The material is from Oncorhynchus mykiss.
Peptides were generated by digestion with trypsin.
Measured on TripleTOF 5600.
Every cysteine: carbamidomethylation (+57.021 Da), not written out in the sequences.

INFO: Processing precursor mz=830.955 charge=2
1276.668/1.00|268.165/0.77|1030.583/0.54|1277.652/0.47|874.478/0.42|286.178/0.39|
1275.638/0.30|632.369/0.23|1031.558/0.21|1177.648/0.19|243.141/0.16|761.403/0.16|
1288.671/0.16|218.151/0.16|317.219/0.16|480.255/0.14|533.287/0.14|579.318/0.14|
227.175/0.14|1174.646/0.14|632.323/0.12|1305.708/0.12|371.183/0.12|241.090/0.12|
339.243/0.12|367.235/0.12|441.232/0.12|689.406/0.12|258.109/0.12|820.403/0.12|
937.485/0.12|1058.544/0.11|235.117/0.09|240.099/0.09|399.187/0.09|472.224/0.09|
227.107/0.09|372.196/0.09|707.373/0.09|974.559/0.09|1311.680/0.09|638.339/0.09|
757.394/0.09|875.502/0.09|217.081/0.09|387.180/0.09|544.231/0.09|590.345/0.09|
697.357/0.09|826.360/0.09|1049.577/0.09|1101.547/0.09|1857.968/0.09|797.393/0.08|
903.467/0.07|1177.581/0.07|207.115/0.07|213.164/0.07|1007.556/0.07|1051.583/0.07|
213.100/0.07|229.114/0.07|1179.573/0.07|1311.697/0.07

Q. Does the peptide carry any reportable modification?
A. No, none to report.

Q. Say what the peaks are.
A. y2 at 218.151, y3 at 317.219, y5 at 533.287, y6 at 632.369, y7 at 761.403, y8 at 874.478, y10 at 1030.583, y11 at 1177.648, y12 at 1305.708, b2 at 227.175, y7-H2O^2 at 372.196, y12-NH3 at 1288.671

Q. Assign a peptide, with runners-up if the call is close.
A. LLEQFGVLEVSEVAK
Reliability: 0.90